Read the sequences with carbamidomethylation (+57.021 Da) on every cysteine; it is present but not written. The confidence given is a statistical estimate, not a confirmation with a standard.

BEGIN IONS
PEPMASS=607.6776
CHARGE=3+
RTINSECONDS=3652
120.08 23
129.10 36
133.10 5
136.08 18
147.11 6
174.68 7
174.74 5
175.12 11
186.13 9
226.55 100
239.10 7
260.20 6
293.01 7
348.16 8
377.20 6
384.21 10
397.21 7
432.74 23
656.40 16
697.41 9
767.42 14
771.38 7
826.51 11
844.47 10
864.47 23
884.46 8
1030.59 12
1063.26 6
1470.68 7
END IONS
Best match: VHALLYFIPPTGHSLR - 90%
PTMs: none; Formula: C87H133N23O20; Calculated monoisotopic mass: 1820.0097 Da; Precursor mass error: +0.7 ppm; Order not shown by the fragments: V1-Y6, P10-L15
Annotation: 120.08 = immonium F | 432.74 = y8++ | 864.47 = y8 | 136.08 = immonium Y | 767.42 = y7 | 175.12 = y1 | 384.21 = y7++ | 844.47 = b7 | 697.41 = b6

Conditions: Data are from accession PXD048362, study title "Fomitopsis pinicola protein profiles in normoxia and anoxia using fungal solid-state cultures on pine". Species of origin: Fomitopsis pinicola. The peptides come from proteins digested with trypsin. Measurements were performed with Orbitrap Exploris 480 as the instrument.